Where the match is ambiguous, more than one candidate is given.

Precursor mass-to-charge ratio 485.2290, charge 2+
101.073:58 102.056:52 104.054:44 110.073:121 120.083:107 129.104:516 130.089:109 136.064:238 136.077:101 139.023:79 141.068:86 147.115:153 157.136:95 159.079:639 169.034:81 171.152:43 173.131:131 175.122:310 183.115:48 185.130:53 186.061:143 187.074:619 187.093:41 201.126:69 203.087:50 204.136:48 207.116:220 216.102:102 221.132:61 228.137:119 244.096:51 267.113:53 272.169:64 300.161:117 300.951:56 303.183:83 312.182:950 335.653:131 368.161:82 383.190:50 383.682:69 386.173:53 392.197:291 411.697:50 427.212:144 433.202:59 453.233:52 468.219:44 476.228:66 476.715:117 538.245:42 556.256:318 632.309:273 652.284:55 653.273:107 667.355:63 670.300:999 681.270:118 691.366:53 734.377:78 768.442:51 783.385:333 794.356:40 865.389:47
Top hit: DALNEDHR
P(correct): 0.99
Mods: none | Formula: C38H60N14O16 | Theoretical neutral mass: 968.4312 Da | Bond coverage: 6 of 7 | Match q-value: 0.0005 | Measured neutral mass: 968.443 Da | Specificity: one end was not made by the enzyme | Order taken from the database: D1-A2
Fragment ions: 102.056 [imm E], 110.073 [imm H], 157.136 [int. AL-CO], 159.079 [a(2)], 175.122 [y(1)], 185.130 [int. AL], 187.074 [b(2)], 216.102 [int. NE-CO], 228.137 [int. LN], 244.096 [int. NE], 300.161 [b(3)], 312.182 [y(2)], 335.653 [y(5)++], 383.190 [y(6)-H2O++], 383.682 [y(6)-NH3++], 392.197 [y(6)++], 427.212 [y(3)], 476.228 [parent-H2O++], 476.715 [parent-NH3++], 538.245 [y(4)-H2O], 556.256 [y(4)], 652.284 [y(5)-H2O], 653.273 [y(5)-NH3], 670.300 [y(5)], 783.385 [y(6)]

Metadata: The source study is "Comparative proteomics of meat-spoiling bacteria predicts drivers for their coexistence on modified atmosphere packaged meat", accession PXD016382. Experimental condition: material: bacterial cells; medium: meat simulation medium; time: exponential growth phase. Protein cleavage by trypsin. The fragmentation method was HCD, and the measurements were made on Q Exactive HF-X.